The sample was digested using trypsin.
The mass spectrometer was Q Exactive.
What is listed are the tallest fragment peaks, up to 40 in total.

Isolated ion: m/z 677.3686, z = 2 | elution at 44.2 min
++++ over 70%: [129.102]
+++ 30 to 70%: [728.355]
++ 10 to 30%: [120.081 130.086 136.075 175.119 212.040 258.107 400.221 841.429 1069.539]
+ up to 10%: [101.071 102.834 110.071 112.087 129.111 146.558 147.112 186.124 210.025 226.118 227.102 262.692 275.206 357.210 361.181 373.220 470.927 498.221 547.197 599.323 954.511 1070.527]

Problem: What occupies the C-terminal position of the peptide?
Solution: Residue: arginine (R).

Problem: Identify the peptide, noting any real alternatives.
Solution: GVKDLLPEETPR
Probability: 0.99

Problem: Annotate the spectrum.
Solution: {"R-NH3 immonium": 112.087, "a2": 129.102, "y1": 175.119, "internal PE": 227.102, "internal KDL": 357.210, "y3": 373.220, "b4": 400.221, "y10(2+)": 599.323, "y6": 728.355, "y7": 841.429, "y8": 954.511, "y9": 1069.539}